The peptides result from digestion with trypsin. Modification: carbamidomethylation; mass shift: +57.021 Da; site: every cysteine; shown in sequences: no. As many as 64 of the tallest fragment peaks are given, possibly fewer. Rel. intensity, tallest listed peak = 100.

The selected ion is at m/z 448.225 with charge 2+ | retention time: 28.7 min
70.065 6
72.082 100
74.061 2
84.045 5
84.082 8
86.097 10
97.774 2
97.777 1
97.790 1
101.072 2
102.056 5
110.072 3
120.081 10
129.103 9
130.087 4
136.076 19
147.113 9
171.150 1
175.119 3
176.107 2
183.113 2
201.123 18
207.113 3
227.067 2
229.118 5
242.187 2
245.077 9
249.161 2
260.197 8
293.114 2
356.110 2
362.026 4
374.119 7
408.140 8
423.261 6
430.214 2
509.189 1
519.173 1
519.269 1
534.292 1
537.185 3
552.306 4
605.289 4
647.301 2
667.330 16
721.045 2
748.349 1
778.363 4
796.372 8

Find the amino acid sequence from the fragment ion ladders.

The precursor sits at m/z 448.225 with charge 2+, so the neutral mass is 894.435 Da.

Beginning at water plus a proton (19.018), read the y ions from the C-terminus:
y1 147.113: +128.095 = K
y2 260.197: +113.084 = L/I
y3 423.261: +163.064 = Y
y4 552.306: +129.045 = E
y5 667.330: +115.024 = D
y6 796.372: +129.042 = E
The last y ion falls 99.07 short of MH+, which corresponds to V

The matched peptide reads VEDEYLK and has a calculated mass of 894.433 Da. Note that the steps do not separate L from I.

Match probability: 99%
Annotation: imm(V) = 72.082 | imm(E-H2O) = 84.045 | imm(K-NH3) = 84.082 | imm(L/I) = 86.097 | imm(E) = 102.056 | y1-H2O = 129.103 | y1-NH3 = 130.087 | imm(Y) = 136.076 | y1 = 147.113 | a2 = 201.123 | internal ED-H2O = 227.067 | b2 = 229.118 | y2-H2O = 242.187 | internal ED = 245.077 | y2 = 260.197 | internal EY = 293.114 | internal EDE-H2O = 356.110 | internal EDE = 374.119 | internal DEY = 408.140 | y3 = 423.261 | y4-H2O = 534.292 | internal EDEY = 537.185 | y4 = 552.306 | y5 = 667.330 | y6-H2O = 778.363 | y6 = 796.372